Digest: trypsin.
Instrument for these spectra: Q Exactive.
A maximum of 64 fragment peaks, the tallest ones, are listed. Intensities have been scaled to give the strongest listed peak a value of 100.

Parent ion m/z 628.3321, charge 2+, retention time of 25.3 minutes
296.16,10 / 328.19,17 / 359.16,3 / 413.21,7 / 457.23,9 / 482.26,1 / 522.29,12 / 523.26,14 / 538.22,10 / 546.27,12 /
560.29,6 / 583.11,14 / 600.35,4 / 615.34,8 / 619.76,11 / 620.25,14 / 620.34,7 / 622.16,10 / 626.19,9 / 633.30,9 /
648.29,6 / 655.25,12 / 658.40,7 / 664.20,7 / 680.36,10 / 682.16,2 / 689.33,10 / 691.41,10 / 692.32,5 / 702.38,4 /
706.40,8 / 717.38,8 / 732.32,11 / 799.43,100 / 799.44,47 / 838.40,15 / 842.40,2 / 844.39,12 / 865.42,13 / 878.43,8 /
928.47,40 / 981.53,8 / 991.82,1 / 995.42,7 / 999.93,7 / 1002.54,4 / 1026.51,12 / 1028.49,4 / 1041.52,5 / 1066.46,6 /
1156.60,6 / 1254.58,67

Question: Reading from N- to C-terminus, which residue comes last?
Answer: R (arginine).

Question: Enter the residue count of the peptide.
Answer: 11 residues long.

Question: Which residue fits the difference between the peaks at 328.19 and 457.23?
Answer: A difference of 129.04 is observed; it matches glutamate (E), residue mass 129.04.

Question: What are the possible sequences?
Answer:
1. VDIEPSPETIR | 0.99

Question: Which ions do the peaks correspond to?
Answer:
328.19 → b3+
457.23 → b4+
615.34 → y5+
702.38 → y6+
799.43 → y7+
928.47 → y8+
1156.60 → y10+

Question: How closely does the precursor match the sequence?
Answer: theoretical_mz=628.3301; error=+3.2 ppm.